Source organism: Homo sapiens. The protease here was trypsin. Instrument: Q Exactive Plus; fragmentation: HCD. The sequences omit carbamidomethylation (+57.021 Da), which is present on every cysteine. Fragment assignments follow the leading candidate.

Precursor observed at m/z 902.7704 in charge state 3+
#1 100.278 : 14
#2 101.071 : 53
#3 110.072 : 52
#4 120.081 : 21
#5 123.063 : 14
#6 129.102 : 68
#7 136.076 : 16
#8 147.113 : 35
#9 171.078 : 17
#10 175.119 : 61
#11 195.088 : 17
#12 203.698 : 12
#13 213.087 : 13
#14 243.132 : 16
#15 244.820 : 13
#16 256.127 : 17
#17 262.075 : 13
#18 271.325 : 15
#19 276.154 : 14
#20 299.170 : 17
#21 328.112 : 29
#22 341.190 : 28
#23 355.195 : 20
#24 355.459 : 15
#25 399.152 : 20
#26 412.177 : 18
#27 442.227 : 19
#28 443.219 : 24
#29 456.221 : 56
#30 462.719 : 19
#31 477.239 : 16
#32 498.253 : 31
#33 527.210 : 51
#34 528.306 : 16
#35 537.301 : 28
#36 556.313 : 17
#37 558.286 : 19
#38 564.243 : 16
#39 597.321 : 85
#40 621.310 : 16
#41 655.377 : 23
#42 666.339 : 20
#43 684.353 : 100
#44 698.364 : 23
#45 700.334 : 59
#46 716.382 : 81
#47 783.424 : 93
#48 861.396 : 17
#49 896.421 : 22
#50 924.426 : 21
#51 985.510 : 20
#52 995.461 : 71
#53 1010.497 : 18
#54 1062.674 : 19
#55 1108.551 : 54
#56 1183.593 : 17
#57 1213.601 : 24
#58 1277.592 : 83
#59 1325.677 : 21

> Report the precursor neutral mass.
The expression (m/z − 1.00728) × 3 evaluates to 2705.289 Da.

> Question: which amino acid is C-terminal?
K (lysine).

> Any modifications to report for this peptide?
Yes, the peptide bears deamidation on N22.

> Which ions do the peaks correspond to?
147.113 y1 | 341.190 y3 | 456.221 y4 | 924.426 y8 | 462.719 y8^2+ | 995.461 y9 | 1108.551 y10 | 861.396 y16^2+ | 443.219 b4 | 556.313 b5 | 655.377 b6 | 783.424 b7 | 985.510 b9 | 700.334 b13^2+ | 129.102 y1-18 | 299.170 NAL internal | 101.071 imm(Q) | 110.072 imm(H)

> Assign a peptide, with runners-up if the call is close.
KENALVQMADGNQAQLAMSHLN[Deamidated]GHK
Est. probability: 0.98

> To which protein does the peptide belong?
Polypyrimidine tract-binding protein 1 (PTBP1, P26599), residues 400 to 424.

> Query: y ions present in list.
y1, y3, y4, y8, y9, y10 and y16.